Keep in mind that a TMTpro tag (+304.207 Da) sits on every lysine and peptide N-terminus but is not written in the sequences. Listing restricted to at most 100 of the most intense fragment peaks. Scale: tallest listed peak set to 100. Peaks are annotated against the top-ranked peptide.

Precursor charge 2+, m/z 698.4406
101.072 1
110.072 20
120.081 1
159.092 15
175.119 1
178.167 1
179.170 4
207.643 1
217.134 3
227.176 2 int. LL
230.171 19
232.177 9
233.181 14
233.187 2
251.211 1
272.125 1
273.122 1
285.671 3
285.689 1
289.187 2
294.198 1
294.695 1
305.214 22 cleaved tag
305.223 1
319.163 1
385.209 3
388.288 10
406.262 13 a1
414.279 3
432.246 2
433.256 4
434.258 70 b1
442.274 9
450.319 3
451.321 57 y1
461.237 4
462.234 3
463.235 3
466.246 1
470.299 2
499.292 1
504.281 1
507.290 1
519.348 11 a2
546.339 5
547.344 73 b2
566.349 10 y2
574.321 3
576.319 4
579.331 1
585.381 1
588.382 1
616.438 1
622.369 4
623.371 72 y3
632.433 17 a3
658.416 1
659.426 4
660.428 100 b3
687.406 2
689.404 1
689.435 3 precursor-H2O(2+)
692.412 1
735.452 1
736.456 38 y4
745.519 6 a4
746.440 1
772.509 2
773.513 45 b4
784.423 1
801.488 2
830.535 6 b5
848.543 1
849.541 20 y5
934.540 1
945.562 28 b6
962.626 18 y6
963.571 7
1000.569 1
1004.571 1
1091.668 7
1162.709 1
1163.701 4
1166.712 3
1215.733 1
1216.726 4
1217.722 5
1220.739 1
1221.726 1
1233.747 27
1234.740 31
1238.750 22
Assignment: ELLIGDK
How sure: 99%
Next best: none
Mods: only the fixed ones | Elemental formula: C51[13C]14H112N10[15N]4O18 | Mass error: +2.6 ppm | Backbone bonds with an ion: 6 of 6 | From protein: Periostin (Postn, Q62009) | Protein positions: 552-558 | Observed mass: 1394.867 Da

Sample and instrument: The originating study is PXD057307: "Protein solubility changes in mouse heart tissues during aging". Taxon: Mus musculus. The study examines how protein solubility changes in mouse heart tissue with aging, profiling soluble and insoluble protein fractions. Samples from different ages were labeled with 18-plex TMT, pooled and fractionated, so each run holds all conditions. Conditions of this sample: material: heart tissue; fraction: 40. For digestion, trypsin was used. Acquisition: HCD on Q Exactive HF.